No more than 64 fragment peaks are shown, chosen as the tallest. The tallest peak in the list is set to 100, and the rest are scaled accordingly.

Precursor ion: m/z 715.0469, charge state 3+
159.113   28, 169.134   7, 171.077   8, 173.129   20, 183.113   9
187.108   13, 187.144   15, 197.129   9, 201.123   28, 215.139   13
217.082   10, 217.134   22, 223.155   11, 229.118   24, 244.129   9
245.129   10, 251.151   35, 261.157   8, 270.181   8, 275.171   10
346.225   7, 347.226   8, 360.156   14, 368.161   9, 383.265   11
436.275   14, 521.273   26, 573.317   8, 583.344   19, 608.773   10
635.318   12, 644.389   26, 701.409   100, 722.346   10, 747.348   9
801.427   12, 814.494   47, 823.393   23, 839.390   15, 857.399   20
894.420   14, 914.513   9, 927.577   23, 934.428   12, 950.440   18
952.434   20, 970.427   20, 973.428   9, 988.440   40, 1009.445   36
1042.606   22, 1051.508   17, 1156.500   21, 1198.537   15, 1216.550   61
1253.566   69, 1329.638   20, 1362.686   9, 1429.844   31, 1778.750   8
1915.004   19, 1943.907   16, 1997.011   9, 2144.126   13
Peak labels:
701.409 → y6
1216.550 → b10
814.494 → y7
988.440 → b8
201.123 → a2
644.389 → y5
229.118 → b2
927.577 → y8
1042.606 → y9
1329.638 → b11
857.399 → b7
970.427 → b8-18
1915.004 → y16
839.390 → b7-18
1198.537 → b10-18
360.156 → DMI internal
245.129 → MI internal
608.773 → b10^2
1997.011 → b17
Ranked matches:
#1 EVLDREDMIDLLGPRPFK [near certain]
Molecular formula: C95H155N25O29S | Calculated monoisotopic mass: 2142.1143 Da | Mass error: +2.1 ppm | Backbone bonds with an ion: 9 of 17 | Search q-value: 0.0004 | Protein match: AAA+ ATPase domain-containing protein (NEMVEDRAFT_v1g107005, A7S706) | Position in protein: 571-588 | Organism: Nematostella vectensis | Measured neutral mass: 2142.119 Da | Residues whose order the peaks leave open: E1-V2, L3-D7, P14-F17

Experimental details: The analysed material came from Nematostella vectensis. Eggs dejellied with cysteine; lysis in 8 M urea/ammonium bicarbonate, DTT/iodoacetamide, trypsin digestion, C18 StageTip desalting; nanoUHPLC 180-min gradient on 50 cm PepMap C18, Q Exactive Plus, data-dependent top-15 HCD. The peptides result from digestion with trypsin. The peak lists were processed by MaxQuant, which moves fragments of known charge to their 1+ m/z.